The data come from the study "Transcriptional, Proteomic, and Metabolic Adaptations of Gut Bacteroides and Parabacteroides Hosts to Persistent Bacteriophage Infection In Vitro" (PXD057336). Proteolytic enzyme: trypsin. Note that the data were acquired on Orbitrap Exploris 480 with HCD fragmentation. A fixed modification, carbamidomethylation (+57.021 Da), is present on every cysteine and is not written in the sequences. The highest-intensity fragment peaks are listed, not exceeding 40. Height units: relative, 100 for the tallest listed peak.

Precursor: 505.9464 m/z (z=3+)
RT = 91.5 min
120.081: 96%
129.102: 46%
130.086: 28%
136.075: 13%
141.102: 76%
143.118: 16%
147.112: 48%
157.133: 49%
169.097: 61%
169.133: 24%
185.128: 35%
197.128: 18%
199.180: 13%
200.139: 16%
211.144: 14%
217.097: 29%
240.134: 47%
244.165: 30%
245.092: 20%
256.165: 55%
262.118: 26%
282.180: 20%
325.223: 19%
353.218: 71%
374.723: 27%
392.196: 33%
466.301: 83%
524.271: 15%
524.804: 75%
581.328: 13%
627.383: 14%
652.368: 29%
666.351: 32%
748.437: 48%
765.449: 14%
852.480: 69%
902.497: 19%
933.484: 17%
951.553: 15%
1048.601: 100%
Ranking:
1. ALGIDLDAALKEMR | 55%
2. GIDIMRQNTNIIK | 5%
Different peptides fit this precursor.
Labelled peaks for the leading candidate:
a2 157.133
b2 185.128
y12^2 666.351
y8 933.484